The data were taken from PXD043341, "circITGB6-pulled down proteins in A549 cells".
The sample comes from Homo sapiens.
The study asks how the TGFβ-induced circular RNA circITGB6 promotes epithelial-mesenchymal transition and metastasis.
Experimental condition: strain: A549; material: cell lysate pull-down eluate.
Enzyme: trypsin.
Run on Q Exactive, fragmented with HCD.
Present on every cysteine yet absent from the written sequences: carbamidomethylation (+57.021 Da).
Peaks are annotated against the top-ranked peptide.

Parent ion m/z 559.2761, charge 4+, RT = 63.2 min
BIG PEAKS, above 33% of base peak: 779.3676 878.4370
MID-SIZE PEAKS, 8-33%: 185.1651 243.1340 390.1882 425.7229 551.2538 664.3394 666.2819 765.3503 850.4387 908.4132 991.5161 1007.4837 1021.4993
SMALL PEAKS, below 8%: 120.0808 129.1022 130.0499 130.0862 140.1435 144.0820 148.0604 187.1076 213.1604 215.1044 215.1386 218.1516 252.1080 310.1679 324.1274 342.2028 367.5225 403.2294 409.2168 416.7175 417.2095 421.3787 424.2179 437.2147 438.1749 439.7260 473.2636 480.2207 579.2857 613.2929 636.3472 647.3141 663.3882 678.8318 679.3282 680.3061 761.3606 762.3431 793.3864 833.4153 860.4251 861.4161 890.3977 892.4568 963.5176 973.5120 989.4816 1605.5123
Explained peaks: 678.8318 -> y12++, 860.4251 -> y15++ +HLL, 765.3503 -> b6, 878.4370 -> b7 +L, 439.7260 -> b7++, 793.3864 -> b14++, 861.4161 -> b7-NH3, 1021.4993 -> b18-H2O++, 679.3282 -> y12++ iso1
Best match: EEQQHLLAESYSAVMELTR
Confidence: 0.40
Observed mass: 2233.075 Da